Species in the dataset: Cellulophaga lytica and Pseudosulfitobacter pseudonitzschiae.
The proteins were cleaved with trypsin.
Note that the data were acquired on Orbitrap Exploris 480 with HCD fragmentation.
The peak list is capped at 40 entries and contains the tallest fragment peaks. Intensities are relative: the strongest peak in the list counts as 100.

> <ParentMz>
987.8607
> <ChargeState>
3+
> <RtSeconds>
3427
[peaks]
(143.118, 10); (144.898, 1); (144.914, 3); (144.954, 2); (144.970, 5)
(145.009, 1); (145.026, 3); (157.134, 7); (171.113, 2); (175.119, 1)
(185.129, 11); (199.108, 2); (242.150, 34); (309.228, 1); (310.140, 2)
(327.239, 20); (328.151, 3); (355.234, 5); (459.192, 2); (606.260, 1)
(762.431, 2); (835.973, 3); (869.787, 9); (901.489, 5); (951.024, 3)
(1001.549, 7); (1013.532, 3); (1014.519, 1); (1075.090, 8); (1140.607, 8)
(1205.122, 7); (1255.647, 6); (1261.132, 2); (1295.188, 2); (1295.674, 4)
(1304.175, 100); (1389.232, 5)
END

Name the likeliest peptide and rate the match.
ALGIPTEMFTVMFALGRLPGWIAQWR
Reliability: very high, 99%
Also possible: none

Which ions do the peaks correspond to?
143.118,int. LG-CO
157.134,a(2)
171.113,int. LG
175.119,y(1)
185.129,b(2)
199.108,int. PT
242.150,b(3)
310.140,int. PTE-H2O
327.239,a(4)
328.151,int. PTE
355.234,b(4)
459.192,int. PTEM
606.260,int. PTEMF
762.431,y(13)++
835.973,y(14)++
901.489,y(15)++
951.024,y(16)++
1001.549,y(17)++
1013.532,y(8)
1075.090,y(18)++
1140.607,y(19)++
1205.122,y(20)++
1255.647,y(21)++
1304.175,y(22)++
1389.232,y(24)++